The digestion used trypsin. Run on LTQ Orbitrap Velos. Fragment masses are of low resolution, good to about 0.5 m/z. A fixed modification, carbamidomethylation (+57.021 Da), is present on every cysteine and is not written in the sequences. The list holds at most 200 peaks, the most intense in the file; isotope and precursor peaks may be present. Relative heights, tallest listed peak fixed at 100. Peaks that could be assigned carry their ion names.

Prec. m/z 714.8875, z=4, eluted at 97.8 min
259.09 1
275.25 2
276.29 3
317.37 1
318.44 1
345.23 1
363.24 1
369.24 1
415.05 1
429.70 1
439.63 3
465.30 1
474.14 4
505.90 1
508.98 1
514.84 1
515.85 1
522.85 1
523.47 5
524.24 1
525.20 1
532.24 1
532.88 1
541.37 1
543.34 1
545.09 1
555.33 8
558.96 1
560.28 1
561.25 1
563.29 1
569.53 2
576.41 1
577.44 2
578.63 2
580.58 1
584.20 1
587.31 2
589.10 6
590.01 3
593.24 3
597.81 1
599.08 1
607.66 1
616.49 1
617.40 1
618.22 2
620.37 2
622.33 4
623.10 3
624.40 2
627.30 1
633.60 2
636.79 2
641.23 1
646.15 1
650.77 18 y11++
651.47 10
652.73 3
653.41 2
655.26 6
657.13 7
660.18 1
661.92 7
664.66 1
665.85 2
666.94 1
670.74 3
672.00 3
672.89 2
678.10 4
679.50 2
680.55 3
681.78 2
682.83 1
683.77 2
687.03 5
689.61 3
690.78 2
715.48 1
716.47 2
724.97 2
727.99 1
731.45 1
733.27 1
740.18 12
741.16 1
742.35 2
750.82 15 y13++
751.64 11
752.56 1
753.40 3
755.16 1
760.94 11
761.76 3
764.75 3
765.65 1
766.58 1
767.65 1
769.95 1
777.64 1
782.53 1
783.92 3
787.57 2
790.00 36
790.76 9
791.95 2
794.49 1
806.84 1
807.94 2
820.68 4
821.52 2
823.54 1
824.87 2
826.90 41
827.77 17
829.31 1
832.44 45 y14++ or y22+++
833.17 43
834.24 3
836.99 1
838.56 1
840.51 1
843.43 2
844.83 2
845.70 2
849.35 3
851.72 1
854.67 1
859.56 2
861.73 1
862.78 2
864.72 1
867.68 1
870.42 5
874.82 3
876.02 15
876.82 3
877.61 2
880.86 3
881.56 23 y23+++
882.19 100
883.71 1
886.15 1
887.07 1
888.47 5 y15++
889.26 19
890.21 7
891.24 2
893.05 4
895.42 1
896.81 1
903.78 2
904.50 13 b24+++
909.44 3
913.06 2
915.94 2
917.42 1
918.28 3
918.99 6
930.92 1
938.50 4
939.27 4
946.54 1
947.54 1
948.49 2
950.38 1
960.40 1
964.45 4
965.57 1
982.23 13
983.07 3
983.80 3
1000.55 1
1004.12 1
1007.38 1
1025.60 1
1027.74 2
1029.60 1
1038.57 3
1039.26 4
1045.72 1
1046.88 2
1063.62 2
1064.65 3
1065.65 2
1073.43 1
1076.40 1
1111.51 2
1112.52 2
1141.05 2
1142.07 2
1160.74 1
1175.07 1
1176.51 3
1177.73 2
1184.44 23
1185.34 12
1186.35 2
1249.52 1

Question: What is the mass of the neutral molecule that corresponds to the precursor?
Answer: First m/z − 1.00728, then × 4: 2855.521 Da.

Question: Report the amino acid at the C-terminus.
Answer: Lysine, symbol K.

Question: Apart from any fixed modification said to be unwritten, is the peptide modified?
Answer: No modification to report.

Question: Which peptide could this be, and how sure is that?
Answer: NTFQSGFLSVLYSIGSKPLQIWDKK
Confidence: 0.99
Alternative assignments: nothing close

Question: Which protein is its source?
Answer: Cilia- and flagella-associated protein 20 (CFAP20, Q5ZHP3), residues 4 to 28.

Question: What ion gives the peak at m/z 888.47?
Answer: The signal at m/z 888.47 is annotated y15++: the last 15 residues (LYSIGSKPLQIWDKK), charge 2+.